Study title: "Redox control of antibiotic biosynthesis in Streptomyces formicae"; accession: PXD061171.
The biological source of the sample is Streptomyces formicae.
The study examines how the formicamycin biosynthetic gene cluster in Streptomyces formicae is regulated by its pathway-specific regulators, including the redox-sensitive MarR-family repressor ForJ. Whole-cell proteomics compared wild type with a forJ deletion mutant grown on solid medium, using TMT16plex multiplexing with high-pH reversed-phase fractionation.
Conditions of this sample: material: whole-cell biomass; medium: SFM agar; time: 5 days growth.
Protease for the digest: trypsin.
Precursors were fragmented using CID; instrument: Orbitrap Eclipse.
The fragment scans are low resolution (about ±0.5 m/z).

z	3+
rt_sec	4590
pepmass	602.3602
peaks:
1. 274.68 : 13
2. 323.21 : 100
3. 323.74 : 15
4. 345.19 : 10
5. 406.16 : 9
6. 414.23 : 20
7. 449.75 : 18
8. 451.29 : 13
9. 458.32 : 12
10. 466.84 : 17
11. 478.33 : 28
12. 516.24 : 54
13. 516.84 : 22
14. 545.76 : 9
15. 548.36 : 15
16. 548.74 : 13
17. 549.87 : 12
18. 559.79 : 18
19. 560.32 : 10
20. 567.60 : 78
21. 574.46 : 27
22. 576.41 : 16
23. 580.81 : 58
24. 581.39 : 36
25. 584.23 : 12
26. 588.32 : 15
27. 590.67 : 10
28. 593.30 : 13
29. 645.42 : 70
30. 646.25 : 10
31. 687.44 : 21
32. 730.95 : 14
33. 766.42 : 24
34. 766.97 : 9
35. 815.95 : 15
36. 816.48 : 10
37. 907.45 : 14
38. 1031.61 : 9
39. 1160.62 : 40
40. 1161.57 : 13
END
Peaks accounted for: 345.19 = y3, 458.32 = y4, 687.44 = y7, 907.45 = y9, 478.33 = b8 2+, 559.79 = b9 2+, 588.32 = b10 2+, 730.95 = b13 2+, 766.42 = b14 2+, 815.95 = b15 2+
Peptide call: [TMTpro]-VPVVAGAGYGTALAVR
Chance of being right: 90%
Lower-ranked matches: [TMTpro]-SLLADAGVEPPK[TMTpro] (prob. 5%)
PTMs: a TMTpro tag on the N-terminus; Molecular formula: C76[13C]7H138N20[15N]2O22; Calculated mass: 1804.0532 Da; Precursor mass error: +3.1 ppm; Matched intensity: 19%; Source protein: Probable 5-dehydro-4-deoxyglucarate dehydratase (KY5_1805c, A0A291Q5R3); Order taken from the database: V1-A7, T11-A12